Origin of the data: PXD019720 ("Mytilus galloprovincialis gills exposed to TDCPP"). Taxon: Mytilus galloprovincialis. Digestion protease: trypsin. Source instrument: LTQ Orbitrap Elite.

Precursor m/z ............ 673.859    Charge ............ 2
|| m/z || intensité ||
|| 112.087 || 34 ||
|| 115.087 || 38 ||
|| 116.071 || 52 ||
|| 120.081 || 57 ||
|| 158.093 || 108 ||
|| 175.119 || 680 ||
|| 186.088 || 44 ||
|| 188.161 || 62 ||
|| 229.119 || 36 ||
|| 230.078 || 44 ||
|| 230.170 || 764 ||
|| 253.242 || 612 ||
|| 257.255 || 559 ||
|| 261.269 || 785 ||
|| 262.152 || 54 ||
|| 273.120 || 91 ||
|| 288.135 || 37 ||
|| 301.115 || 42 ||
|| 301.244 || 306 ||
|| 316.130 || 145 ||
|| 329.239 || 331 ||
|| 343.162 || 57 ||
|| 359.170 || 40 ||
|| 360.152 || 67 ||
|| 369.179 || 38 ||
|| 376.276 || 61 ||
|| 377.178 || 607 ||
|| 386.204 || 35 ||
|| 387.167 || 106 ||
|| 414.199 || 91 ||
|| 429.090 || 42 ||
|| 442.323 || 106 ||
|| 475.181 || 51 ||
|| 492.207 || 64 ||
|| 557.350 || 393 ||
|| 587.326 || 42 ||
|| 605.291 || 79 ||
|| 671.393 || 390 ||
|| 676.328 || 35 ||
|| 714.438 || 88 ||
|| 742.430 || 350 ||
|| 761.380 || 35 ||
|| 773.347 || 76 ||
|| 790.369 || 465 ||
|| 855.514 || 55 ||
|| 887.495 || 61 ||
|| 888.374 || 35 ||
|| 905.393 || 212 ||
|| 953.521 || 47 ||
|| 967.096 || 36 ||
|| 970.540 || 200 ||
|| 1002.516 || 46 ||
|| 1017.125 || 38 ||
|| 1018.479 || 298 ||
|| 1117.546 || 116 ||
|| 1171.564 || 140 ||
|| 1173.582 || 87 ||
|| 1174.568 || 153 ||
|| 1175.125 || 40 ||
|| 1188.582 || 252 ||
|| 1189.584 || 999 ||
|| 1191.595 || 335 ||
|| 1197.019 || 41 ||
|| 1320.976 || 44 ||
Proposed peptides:
  [TMT6plex]-VIDNALDSDR, very high, 99%
Observed mass: 1345.703 Da; Order not fixed by the main ion series: S8-D9
Assigned peaks: 175.119 is y1; 377.178 is y3; 492.207 is y4; 605.291 is y5; 676.328 is y6; 790.369 is y7; 905.393 is y8; 1018.479 is y9; 329.239 is b1; 442.323 is b2; 557.350 is b3; 671.393 is b4; 742.430 is b5; 855.514 is b6; 970.540 is b7; 158.093 is y1-NH3; 273.120 is y2-NH3; 359.170 is y3-H2O; 360.152 is y3-NH3; 475.181 is y4-NH3; 773.347 is y7-NH3; 888.374 is y8-NH3; 953.521 is b7-NH3; 301.244 is a1; 714.438 is a5; 186.088 is int(NA); 229.119 is int(ID); 230.078 is int(DN); 301.115 is int(DNA); 343.162 is int(IDN); 414.199 is int(IDNA); 112.087 is imm(R-NH3); 230.170 is intact tag